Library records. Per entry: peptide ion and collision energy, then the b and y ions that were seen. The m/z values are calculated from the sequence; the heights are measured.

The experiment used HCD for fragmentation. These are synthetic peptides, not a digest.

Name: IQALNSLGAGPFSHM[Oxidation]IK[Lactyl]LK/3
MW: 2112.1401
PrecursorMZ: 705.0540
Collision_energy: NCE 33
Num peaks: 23
147.113 460 y1
242.150 999 b2
260.197 261 y2
313.187 747 b3
460.313 231 y3
594.826 117 y9 2+
623.337 238 y10 2+
627.346 105 b6
658.855 188 y11 2+
687.366 555 y12 2+
720.432 93 y5
743.908 168 y13 2+
787.424 309 y14 2+
844.445 155 y15 2+
857.491 150 y6
900.987 96 y16 2+
936.506 181 y17 2+
944.523 149 y7
1000.535 68 y18 2+
1188.645 169 y9
1245.666 348 y10
1316.703 93 y11
1373.725 377 y12

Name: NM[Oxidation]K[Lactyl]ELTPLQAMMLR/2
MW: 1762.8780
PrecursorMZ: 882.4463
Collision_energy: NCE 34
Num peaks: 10
175.119 999 y1
262.086 179 b2
288.203 118 y2
419.243 60 y3
462.202 79 b3
749.380 64 y6
959.516 204 y8
1060.564 144 y9
1173.648 105 y10
1302.691 275 y11

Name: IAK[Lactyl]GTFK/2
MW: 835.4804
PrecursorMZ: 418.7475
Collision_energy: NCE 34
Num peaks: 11
147.113 217 y1
185.128 119 b2
272.160 188 b5 2+
294.181 282 y2
326.687 22 y5 2+
362.205 25 y6 2+
385.245 46 b3
395.229 116 y3
452.250 432 y4
652.366 504 y5
723.404 999 y6

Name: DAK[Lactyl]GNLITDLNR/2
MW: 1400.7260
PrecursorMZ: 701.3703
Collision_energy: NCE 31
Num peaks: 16
175.119 999 y1
289.162 132 y2
387.187 724 b3
402.246 204 y3
444.209 129 b4
479.769 111 y8 2+
517.273 125 y4
558.252 90 b5
608.338 33 y10 2+
618.321 539 y5
731.405 589 y6
784.420 46 b7
844.489 165 y7
958.532 321 y8
1015.553 656 y9
1227.622 25 b11

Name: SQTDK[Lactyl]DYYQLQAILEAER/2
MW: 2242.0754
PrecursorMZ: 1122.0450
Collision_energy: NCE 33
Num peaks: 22
175.119 374 y1
216.098 524 b2
304.162 168 y2
317.146 142 b3
375.199 438 y3
432.173 171 b4
504.241 410 y4
617.325 772 y5
632.289 51 b5
730.409 423 y6
747.316 105 b6
801.446 603 y7
929.505 684 y8
1042.589 680 y9
1073.442 61 b8
1170.648 805 y10
1201.501 50 b9
1333.711 999 y11
1496.774 529 y12
1611.801 510 y13
1811.917 67 y14
1926.944 69 y15

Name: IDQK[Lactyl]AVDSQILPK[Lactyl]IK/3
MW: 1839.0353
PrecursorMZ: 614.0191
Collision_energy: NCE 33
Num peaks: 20
147.113 206 y1
229.118 178 b2
260.197 64 y2
279.150 20 b4 2+
279.186 70 y4 2+
314.669 23 b5 2+
357.177 64 b3
421.716 38 b7 2+
460.313 93 y3
465.232 26 b8 2+
557.293 149 b4
557.366 999 y4
628.330 216 b5
670.450 394 y5
727.398 125 b6
783.534 220 y6
842.425 95 b7
911.592 29 y7
1057.516 83 b9
1170.600 27 b10

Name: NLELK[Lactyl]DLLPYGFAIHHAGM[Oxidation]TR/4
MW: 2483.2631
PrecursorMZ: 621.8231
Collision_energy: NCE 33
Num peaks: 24
175.119 286 y1
228.134 330 b2
276.134 61 y5 2+
344.663 102 y6 2+
357.177 245 b3
413.193 115 y7 2+
469.735 58 y8 2+
470.261 125 b4
480.223 73 y4
491.907 223 y13 3+
551.261 201 y5
578.788 74 y10 2+
607.298 215 y11 2+
645.344 224 b16 3+
670.377 116 b5
688.320 246 y6
688.830 364 y12 2+
737.356 999 y13 2+
785.404 366 b6
825.378 244 y7
850.440 51 y15 2+
898.488 130 b7
1009.500 61 y9
1011.572 275 b8

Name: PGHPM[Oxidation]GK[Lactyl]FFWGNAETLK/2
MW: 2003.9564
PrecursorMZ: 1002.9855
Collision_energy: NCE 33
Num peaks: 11
147.113 420 y1
260.197 272 y2
292.140 999 b3
361.245 185 y3
561.324 216 y5
732.389 306 y7
758.346 210 b13 2+
857.419 208 y14 2+
918.468 247 y8
1087.503 232 b9
1212.605 351 y10

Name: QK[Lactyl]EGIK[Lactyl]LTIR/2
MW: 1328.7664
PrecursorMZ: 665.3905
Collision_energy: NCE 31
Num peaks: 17
175.119 951 y1
288.203 386 y2
329.182 633 b2
389.251 415 y3
414.727 10 b6 2+
436.782 87 y7 2+
458.225 64 b3
502.335 394 y4
601.361 27 y9 2+
702.451 805 y5
815.535 154 y6
828.446 27 b6
872.556 945 y7
941.530 5 b7
1001.599 999 y8
1042.578 32 b8
1201.715 22 y9

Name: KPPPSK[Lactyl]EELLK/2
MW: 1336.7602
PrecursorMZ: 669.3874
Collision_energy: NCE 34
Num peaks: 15
147.113 295 y1
226.155 192 b2
260.197 141 y2
373.281 52 y3
502.324 55 y4
508.287 135 y8 2+
556.814 627 y9 2+
605.340 668 y10 2+
918.514 86 y7
965.494 107 b8
1015.567 420 y8
1078.578 156 b9
1112.620 999 y9
1191.662 87 b10
1209.672 150 y10

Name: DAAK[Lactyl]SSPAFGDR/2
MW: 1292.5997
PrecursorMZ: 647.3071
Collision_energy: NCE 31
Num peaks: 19
175.119 285 y1
187.071 456 b2
258.108 170 b3
290.146 20 y2
347.167 105 y3
375.182 46 y7 2+
458.225 61 b4
474.227 38 b9 2+
494.236 54 y4
518.757 51 y9 2+
545.257 51 b5
554.275 15 y10 2+
632.289 18 b6
662.326 499 y6
749.358 269 y7
800.378 23 b8
836.390 999 y8
1036.506 179 y9
1107.543 97 y10

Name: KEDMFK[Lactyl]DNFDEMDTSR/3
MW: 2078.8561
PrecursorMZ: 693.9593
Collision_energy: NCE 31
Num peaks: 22
175.119 999 y1
258.145 181 b2
262.151 76 y2
305.137 23 y5 2+
363.199 360 y3
373.172 123 b3
427.171 82 y7 2+
478.226 270 y4
504.212 240 b4
609.266 638 y5
614.271 70 b9 2+
651.281 118 b5
738.309 478 y6
851.397 229 b6
853.336 679 y7
966.424 173 b7
1000.404 138 y8
1080.467 200 b8
1114.447 45 y9
1227.535 20 b9
1229.474 8 y10
1342.562 7 b10